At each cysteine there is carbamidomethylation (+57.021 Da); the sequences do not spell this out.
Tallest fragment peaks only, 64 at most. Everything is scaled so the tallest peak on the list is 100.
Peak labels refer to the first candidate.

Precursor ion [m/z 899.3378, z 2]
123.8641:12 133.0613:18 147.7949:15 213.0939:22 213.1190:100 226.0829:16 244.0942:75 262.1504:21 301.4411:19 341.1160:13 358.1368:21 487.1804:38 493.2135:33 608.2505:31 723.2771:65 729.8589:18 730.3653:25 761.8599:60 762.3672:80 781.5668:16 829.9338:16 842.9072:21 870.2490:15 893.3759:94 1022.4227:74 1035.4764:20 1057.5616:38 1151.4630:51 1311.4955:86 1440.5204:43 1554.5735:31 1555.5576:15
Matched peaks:
262.1504	y2 +SR
493.2135	y4 +CA
608.2505	y5 +D
723.2771	y6 +D
893.3759	y8 +GL
1022.4227	y9 +E
1151.4630	y10 +E
1311.4955	y11 +C
1440.5204	y12 +E
1554.5735	y13 +N
244.0942	b2 +DQ
358.1368	b3 +N
487.1804	b4 +E
226.0829	b2-H2O
Rank 1: DQNECEEGLDDCASR - high
Monoisotopic mass: 1796.6578 Da
Error: +1.8 ppm
Matched intensity: 57%
Backbone bonds with an ion: 10 of 14
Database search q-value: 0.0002
Protein's organism: Danio rerio
Measured neutral mass: 1796.661 Da
Stretches of unproven order: D1-Q2, G8-L9, C12-A13, S14-R15

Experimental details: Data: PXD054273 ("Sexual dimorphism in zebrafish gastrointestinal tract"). Sample organism: Danio rerio. Experimental condition: material: gastrointestinal tract. The protease used was trypsin. The instrument in this experiment was Q Exactive HF; ions were fragmented by HCD.